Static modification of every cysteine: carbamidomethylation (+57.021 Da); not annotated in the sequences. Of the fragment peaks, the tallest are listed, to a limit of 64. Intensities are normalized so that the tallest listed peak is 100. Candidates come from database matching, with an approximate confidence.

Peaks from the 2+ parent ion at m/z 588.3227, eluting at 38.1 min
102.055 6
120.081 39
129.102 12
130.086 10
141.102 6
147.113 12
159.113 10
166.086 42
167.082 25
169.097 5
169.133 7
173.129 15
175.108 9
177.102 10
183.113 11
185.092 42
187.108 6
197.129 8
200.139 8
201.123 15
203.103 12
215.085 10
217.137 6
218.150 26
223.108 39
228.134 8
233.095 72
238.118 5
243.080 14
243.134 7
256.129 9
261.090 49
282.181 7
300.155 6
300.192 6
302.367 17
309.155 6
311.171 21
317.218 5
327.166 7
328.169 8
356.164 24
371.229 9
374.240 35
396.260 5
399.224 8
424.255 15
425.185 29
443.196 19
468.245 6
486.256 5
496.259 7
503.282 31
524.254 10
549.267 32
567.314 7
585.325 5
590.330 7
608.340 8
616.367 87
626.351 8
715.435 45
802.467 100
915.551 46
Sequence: EMLSVLEGVAK - very high, 99%
Mods: none; Precursor mass error: +3.5 ppm; Order taken from the database: E1-M2
Marked peaks: a1 (102.055), y1-18 (129.102), y1-17 (130.086), y1 (147.113), SV-28 internal (159.113), SV-18 internal (169.097), SV internal (187.108), y2-18 (200.139), y2-17 (201.123), y2 (218.150), GVA internal (228.134), a2 (233.095), b2-18 (243.080), LE internal (243.134), b2 (261.090), LEG internal (300.155), y3-17 (300.192), y3 (317.218), b3-18 (356.164), y4 (374.240), VLEG internal (399.224), b4-18 (443.196), y5-17 (486.256), y5 (503.282), y6 (616.367), y7 (715.435), y8 (802.467), y9 (915.551)

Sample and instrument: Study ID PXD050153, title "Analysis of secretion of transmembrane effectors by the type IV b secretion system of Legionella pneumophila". Sampled organism(s): Legionella pneumophila. Proteolysis was carried out with trypsin. Fragment spectra were generated by HCD and measured on Q Exactive.